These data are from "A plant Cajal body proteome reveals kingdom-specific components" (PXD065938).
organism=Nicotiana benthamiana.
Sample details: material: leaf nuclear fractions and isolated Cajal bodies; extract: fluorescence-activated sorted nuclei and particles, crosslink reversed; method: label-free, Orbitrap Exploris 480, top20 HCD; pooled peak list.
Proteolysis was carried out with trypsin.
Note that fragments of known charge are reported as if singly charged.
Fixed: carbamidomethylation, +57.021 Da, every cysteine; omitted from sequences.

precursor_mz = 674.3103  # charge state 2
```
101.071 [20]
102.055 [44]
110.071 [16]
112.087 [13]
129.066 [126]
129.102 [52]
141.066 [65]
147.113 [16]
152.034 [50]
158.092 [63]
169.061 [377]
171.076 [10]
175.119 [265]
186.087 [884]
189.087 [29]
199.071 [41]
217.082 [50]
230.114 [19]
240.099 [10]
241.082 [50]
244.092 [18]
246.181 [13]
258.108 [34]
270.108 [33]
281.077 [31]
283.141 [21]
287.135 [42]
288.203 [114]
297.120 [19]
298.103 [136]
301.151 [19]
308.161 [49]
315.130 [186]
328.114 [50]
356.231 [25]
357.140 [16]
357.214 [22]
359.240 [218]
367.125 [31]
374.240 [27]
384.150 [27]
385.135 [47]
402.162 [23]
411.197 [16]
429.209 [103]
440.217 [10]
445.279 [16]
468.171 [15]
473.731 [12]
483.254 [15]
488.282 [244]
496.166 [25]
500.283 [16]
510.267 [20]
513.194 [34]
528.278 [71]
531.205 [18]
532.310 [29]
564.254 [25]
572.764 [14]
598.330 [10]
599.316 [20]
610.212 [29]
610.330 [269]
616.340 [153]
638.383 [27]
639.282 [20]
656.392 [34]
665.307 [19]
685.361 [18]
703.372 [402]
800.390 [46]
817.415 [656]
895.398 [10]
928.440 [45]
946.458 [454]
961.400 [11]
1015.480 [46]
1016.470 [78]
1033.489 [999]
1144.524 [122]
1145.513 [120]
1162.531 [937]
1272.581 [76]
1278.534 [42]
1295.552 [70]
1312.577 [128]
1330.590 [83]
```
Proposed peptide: GQESENSQEALR
ID confidence: 0.99
Runners-up: none
Chemical formula: C52H86N18O24 | Calculated mass: 1346.6062 Da | Error: -0.1 ppm | Precursor neutral mass: 1346.606 Da | Order taken from the database: G1-Q2
Fragment ions:
- imm(Q), 101.071
- imm(E), 102.055
- imm(R-NH3), 112.087
- a2, 158.092
- b2-NH3, 169.061
- y1, 175.119
- b2, 186.087
- int(ES-CO), 189.087
- int(ES-H2O), 199.071
- int(ES), 217.082
- int(QE-CO), 230.114
- int(QE-H2O), 240.099
- int(EN), 244.092
- int(QE), 258.108
- a3, 287.135
- y2, 288.203
- b3-H2O, 297.120
- b3-NH3, 298.103
- b3, 315.130
- y3, 359.240
- b4-H2O, 384.150
- b4-NH3, 385.135
- b4, 402.162
- y8++, 473.731
- y4, 488.282
- b5-H2O, 513.194
- b5, 531.205
- y10-H2O++, 572.764
- y5-H2O, 598.330
- y5-NH3, 599.316
- y5, 616.340
- precursor-H2O++, 665.307
- y6-H2O, 685.361
- y6, 703.372
- y7-NH3, 800.390
- y7, 817.415
- y8-H2O, 928.440
- y8, 946.458
- y9-H2O, 1015.480
- y9-NH3, 1016.470
- y9, 1033.489
- y10-H2O, 1144.524
- y10-NH3, 1145.513
- y10, 1162.531
- y11-H2O, 1272.581